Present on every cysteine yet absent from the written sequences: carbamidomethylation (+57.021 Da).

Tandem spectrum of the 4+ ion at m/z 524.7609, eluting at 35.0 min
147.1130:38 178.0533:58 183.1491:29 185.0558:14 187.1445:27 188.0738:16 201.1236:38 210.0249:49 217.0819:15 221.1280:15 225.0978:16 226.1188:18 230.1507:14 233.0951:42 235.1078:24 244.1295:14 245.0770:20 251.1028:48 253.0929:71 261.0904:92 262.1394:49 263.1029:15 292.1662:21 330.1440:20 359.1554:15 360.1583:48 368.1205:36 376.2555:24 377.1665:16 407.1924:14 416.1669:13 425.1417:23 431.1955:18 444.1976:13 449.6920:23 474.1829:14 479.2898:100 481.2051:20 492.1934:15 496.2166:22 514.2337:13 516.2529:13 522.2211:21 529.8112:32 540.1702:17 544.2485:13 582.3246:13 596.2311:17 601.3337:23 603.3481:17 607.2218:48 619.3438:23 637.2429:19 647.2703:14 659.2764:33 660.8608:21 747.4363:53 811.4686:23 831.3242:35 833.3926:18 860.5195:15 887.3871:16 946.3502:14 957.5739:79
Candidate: MEVATDEDFTPIKQDTKK - 99%
Molecular formula: C90H146N22O33S
Mass error: +0.1 ppm
Intensity explained: 38%
Cleavages seen: 13 of 17
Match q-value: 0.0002
Measured neutral mass: 2095.014 Da
Stretches of unproven order: M1-E2, T5-D6, Q14-D15, T16-K17
Peak labels: y1 (147.1130) | a2 (233.0951) | b2 (261.0904) | b3 (360.1583) | y3 (376.2555) | b4 (431.1955) | y8(2+) (479.2898) | b5-H2O (514.2337) | y9(2+) (529.8112) | internal-PIKQD (582.3246) | y5-H2O (601.3337) | y10(2+) (603.3481) | y5 (619.3438) | b6 (647.2703) | y11(2+) (660.8608) | y6 (747.4363) | y7 (860.5195) | y8 (957.5739)

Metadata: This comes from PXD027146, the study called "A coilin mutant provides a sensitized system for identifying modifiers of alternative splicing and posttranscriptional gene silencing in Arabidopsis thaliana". Sample organism: Arabidopsis thaliana. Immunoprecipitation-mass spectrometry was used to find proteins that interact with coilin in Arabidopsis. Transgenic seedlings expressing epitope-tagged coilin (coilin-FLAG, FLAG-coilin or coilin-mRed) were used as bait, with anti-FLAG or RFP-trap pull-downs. The sample: strain: Col-0; material: seedlings; time: 2 weeks old. For digestion, trypsin was used. Measured on Q Exactive (HCD).